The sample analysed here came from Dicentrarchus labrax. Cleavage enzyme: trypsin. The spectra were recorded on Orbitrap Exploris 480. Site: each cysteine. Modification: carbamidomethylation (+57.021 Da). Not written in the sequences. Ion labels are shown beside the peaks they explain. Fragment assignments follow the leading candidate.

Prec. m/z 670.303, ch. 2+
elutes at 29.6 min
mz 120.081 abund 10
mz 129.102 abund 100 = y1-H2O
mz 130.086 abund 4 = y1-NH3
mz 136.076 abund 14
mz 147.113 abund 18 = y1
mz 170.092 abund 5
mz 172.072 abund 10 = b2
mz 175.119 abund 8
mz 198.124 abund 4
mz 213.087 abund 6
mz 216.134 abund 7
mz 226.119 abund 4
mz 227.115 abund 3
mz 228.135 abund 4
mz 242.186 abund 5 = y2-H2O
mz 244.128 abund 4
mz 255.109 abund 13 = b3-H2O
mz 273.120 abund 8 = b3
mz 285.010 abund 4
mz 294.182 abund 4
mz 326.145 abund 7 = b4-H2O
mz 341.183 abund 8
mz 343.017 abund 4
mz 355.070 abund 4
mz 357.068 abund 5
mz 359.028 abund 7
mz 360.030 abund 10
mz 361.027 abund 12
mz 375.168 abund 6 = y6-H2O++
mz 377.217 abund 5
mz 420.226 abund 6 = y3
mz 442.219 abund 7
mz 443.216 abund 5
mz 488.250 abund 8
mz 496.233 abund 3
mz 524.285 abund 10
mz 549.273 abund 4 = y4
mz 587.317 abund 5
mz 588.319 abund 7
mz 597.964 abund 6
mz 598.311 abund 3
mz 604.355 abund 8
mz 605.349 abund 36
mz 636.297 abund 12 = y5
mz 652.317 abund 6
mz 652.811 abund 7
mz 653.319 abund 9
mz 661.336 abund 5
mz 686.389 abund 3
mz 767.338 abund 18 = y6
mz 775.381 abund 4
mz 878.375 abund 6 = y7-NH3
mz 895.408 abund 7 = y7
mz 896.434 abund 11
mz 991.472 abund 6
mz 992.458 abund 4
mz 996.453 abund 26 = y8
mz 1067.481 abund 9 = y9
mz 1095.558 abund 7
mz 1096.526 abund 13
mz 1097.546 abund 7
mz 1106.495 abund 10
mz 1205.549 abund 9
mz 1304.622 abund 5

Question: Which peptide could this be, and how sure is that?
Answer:
1. GNTATQMSECLK (high, 99%)

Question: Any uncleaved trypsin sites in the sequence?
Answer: Count: 0.

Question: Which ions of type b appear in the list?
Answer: b2 and b3.

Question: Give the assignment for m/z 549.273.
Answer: The identity of the m/z 549.273 peak is y4: the last 4 residues (ECLK), charge 1+.

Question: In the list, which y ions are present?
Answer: y1, y3, y4, y5, y6, y7, y8 and y9.